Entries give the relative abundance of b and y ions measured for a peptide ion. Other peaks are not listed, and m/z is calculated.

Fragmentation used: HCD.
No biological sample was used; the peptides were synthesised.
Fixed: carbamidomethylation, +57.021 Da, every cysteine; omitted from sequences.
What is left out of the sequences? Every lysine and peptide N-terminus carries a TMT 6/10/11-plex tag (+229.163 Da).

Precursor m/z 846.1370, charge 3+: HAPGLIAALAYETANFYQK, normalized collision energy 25
353.216 40 b5^2
367.229 20 b1
376.276 300 y1
409.758 100 b6^2
438.266 60 b2
445.276 400 b7^2
480.795 999 b8^2
504.334 280 y2
537.337 689 b9^2
550.801 20 y7^2
572.856 889 b10^2
654.387 190 b11^2
667.398 509 y3
705.424 30 b5
718.909 360 b12^2
769.432 220 b13^2
804.951 40 b14^2
814.466 210 y4
818.509 80 b6
861.972 220 b15^2
889.546 70 b7
928.509 440 y5
935.507 330 b16^2
960.583 100 b8
999.546 280 y6
1001.546 30 y16^2
1017.038 50 b17^2
1073.667 100 b9
1081.068 40 b18^2
1100.594 270 y7
1144.704 180 b10
1229.636 160 y8
1307.767 40 b11
1392.700 160 y9
1463.737 50 y10

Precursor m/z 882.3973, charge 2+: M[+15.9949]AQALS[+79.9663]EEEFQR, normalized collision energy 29
175.119 809 y1
303.178 190 y2
377.206 669 b1
448.243 280 b2
450.246 999 y3
576.301 460 b3
579.289 599 y4
647.338 380 b4
708.331 599 y5
760.422 340 b5
837.374 709 y6

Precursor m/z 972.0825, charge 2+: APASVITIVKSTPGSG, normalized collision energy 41
220.093 10 y3
301.207 999 b1
317.146 120 y4
398.260 60 b2
418.193 40 y5
469.297 150 b3
556.329 330 b4
655.398 310 b5
719.974 130 b10^2
763.490 120 b11^2
768.482 220 b6
814.013 40 b12^2
862.483 150 y7
869.529 260 b7
961.552 100 y8
982.613 120 b8
1074.636 30 y9
1081.682 90 b9
1175.683 40 y10
1288.767 30 y11

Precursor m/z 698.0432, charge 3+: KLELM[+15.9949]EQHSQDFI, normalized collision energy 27
279.170 231 y2
350.760 77 b2^2
415.281 307 b3^2
471.823 77 b4^2
522.256 154 y4
545.341 154 b5^2
609.288 154 y5
609.862 615 b6^2
673.891 845 b7^2
742.421 999 b8^2
746.347 154 y6
785.937 461 b9^2
907.480 384 b11^2
981.014 77 b12^2

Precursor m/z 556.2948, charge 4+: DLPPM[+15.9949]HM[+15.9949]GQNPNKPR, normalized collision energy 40
175.119 50 y1
272.172 60 y2
345.197 250 b1
420.766 80 y5^2
458.281 999 b2
468.744 20 b6^2
475.252 20 y10^3
477.788 50 y6^2
541.817 30 y7^2
555.334 110 b3
570.328 330 y8^2
643.845 60 y9^2
652.387 30 b4
712.375 30 y10^2
799.422 80 b5
840.525 90 y5
954.568 40 y6
1139.648 50 y8

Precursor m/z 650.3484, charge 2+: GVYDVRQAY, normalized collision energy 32
182.081 40 y1
253.118 20 y2
287.192 30 b1
381.177 10 y3
386.260 70 b2
460.264 90 b6^2
524.293 40 b7^2
537.278 20 y4
549.323 60 b3
559.811 50 b8^2
636.346 859 y5
664.350 999 b4
751.373 20 y6
763.419 70 b5
914.437 50 y7
1013.505 20 y8